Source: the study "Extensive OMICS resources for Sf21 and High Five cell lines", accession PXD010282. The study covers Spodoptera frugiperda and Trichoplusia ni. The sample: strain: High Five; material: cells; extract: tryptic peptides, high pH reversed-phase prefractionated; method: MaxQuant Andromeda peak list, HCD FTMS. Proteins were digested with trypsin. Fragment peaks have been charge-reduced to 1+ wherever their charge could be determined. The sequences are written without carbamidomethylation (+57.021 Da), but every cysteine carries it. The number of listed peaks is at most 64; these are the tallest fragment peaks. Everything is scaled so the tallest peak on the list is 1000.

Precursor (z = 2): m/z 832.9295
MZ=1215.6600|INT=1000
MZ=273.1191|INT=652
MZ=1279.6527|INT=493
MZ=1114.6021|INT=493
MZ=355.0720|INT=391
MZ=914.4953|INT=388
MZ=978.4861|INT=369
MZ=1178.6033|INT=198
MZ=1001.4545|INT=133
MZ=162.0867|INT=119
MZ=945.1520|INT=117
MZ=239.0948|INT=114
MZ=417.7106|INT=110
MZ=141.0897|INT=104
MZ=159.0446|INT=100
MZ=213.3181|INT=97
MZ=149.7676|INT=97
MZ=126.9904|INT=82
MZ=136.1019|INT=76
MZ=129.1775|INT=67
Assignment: SGQITSLDELTVVM(ox)R, 0.90
Modified residues: oxidation on M14; Elemental formula: C69H121N19O26S; Precursor error: -0.4 ppm; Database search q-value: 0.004; Neutral mass: 1663.844 Da
Fragment ions:
m/z 273.1191: b3
m/z 914.4953: y8-CH4SO
m/z 978.4861: y8
m/z 1178.6033: y10
m/z 1215.6600: y11-CH4SO
m/z 1279.6527: y11